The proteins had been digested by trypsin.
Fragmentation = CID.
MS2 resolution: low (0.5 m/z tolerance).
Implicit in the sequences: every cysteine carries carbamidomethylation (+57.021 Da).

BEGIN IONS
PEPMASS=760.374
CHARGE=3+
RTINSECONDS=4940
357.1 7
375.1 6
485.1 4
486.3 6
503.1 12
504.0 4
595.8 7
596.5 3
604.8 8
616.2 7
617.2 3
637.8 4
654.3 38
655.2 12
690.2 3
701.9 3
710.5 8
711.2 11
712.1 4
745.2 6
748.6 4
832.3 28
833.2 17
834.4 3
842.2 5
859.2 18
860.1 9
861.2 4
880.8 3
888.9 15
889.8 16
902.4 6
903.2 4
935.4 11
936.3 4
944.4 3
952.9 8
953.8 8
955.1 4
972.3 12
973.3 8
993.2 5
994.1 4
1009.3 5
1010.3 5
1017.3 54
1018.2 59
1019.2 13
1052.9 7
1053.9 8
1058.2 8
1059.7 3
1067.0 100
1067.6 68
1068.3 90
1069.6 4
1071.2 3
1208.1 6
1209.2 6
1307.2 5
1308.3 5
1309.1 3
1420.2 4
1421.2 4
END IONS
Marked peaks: 375.1 y3, 503.1 y4, 616.2 y5, 745.2 y6, 859.2 y7, 972.3 y8, 993.2 b9, 654.3 b12 2+, 711.2 b13 2+, 832.3 b15 2+, 888.9 b16 2+, 952.9 b17 2+, 1017.3 b18 2+, 1067.0 b19 2+, 357.1 y3-H2O, 485.1 y4-H2O, 842.2 y7-NH3, 504.0 y4 isotope, 617.2 y5 isotope, 860.1 y7 isotope, 973.3 y8 isotope
Match: LPMFGCTDASQVLNELQEVK (highly likely)
Mods: only the fixed ones | Elemental formula: C98H159N25O33S2 | Monoisotopic mass: 2278.0974 Da | Intensity explained: 44% | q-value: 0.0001